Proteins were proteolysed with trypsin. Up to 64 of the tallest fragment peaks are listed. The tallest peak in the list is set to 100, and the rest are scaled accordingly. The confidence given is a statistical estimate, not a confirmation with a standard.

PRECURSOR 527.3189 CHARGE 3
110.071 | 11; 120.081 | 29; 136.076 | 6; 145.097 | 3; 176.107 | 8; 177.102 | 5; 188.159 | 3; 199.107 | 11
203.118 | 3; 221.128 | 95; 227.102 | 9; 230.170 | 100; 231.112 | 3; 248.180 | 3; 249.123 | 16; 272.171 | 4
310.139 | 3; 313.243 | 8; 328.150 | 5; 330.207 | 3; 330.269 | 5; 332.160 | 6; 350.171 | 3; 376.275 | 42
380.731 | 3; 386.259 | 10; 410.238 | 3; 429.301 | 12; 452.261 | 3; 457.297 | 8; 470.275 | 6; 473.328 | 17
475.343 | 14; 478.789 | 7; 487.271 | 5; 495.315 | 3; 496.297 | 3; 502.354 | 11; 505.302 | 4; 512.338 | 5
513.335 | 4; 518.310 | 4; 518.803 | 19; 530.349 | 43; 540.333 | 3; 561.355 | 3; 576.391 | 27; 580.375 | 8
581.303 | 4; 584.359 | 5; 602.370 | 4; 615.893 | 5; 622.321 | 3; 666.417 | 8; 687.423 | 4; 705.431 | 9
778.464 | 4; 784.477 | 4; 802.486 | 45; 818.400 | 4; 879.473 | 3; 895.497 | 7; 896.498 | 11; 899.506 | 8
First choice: TFTAK[+229.1629]PETVK[+229.1629] 0.99
Calculated mass: 1578.9387 Da
Matched intensity: 70%
Backbone bonds with an ion: 8 of 9
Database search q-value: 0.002
Assignments: y1+ +K[+229.1629] at 376.275, y2+ +V at 475.343, y3+ +T at 576.391, y4+ +E at 705.431, y5+ +P at 802.486, y6++ +K[+229.1629] at 580.375, y7++ +A at 615.893, y8++ +T at 666.417, b2+ +TF at 249.123, b3+ +T at 350.171, b5+ +AK[+229.1629] at 778.464, y4-H2O+ at 687.423, y5-H2O+ at 784.477, b2-H2O+ at 231.112, b3-H2O+ at 332.160, b5-H2O++ at 380.731, a2+ at 221.128, internal-PE-CO at 199.107, internal-PE at 227.102, internal-PET-H2O at 310.139, internal-PET at 328.150, internal-AK[+229.1629] at 429.301, internal-TAK[+229.1629]-H2O at 512.338, internal-TAK[+229.1629] at 530.349, internal-K[+229.1629]PE at 584.359, imm(F) at 120.081, intact tag at 230.170